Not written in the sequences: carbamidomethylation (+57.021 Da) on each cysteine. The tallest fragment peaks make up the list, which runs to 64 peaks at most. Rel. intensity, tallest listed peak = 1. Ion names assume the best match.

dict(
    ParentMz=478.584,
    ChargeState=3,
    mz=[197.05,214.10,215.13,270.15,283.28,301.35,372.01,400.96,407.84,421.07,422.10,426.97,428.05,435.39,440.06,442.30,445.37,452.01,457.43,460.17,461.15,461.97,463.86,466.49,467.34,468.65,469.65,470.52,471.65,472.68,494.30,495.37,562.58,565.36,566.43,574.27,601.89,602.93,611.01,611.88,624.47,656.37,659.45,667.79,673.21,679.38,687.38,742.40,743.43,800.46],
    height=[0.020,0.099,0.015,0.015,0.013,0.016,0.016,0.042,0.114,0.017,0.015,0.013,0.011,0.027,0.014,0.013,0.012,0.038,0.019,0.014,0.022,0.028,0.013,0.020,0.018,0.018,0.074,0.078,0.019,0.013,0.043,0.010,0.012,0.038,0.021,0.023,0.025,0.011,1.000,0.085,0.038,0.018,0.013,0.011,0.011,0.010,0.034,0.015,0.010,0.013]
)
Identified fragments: 197.05 b(2)-NH3, 214.10 b(2), 407.84 y(11)^3, 435.39 b(8)^2, 461.15 y(8)^2, 494.30 y(4), 495.37 y(4) 13C, 565.36 y(5), 601.89 y(11)-H2O^2, 611.01 y(11)^2
Putative peptide: VNPSDKEVAGYVR
Conf.: very strong
Other possibilities: none
PTMs: none
Calculated mass: 1432.7310 Da
Bonds covered: 4 of 12
Order taken from the database: V1-N2, P3-D5, K6-V8, G10-R13

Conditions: Derived from Magallana gigas. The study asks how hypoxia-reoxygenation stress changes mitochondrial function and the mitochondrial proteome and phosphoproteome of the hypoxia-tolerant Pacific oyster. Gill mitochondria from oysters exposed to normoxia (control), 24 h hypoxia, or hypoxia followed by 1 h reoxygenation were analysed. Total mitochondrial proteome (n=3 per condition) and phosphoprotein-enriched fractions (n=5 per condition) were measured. Conditions of this sample: material: gill mitochondria; extract: phosphoprotein-enriched mitochondrial proteins. Protein digestion was performed with trypsin. MS2 resolution: low (0.5 m/z tolerance).